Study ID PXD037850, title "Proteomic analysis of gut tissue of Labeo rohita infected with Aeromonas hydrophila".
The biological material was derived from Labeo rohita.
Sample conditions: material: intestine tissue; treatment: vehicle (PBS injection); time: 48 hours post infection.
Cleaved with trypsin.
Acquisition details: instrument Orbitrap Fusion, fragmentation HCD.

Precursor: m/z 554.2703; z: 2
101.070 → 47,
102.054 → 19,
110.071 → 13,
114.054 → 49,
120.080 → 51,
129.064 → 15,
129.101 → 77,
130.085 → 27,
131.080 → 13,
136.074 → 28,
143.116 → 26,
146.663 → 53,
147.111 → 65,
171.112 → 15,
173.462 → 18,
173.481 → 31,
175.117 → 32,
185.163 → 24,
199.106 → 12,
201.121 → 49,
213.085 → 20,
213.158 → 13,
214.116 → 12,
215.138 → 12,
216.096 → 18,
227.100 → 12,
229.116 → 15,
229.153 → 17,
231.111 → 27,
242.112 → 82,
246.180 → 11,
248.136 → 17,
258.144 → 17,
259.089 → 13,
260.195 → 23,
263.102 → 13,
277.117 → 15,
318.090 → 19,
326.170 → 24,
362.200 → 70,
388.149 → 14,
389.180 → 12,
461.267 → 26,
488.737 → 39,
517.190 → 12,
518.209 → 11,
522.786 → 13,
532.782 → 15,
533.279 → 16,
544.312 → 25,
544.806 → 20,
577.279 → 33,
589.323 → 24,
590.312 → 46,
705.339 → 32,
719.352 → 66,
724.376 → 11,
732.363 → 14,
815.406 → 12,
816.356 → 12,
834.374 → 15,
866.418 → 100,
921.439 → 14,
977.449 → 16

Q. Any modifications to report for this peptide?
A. Yes. Modification list: acetylation on the N-terminus.

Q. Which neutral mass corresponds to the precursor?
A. M = (m/z − 1.00728) × 2 = 1106.526 Da.

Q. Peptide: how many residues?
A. Residues: 9.

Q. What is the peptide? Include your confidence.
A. (ac)-AQFEEVSQK (prob. 99%)

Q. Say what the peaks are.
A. 866.418 y7 | 242.112 b2 | 129.101 y1-H2O | 362.200 y3 | 719.352 y6 | 147.111 y1 | 120.080 imm. F | 201.121 int. EV-CO | 114.054 b1 | 101.070 imm. Q | 590.312 y5 | 488.737 y8-H2O++ | 130.085 y1-NH3 | 461.267 y4 | 102.054 imm. E | 216.096 int. SQ | 258.144 y2-NH3 | 977.449 y8-NH3 | 229.116 int. EV | 277.117 int. FE | 259.089 int. EE | 214.116 a2 | 389.180 b3

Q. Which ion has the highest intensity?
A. The peak at m/z 866.418 belongs to y7, i.e. the last 7 residues (FEEVSQK), charge 1+.

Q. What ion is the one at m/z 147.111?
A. m/z 147.111 is y1: the last residue (K), charge 1+.

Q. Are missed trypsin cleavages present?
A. None were missed.

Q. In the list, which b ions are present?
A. b1, b2 and b3.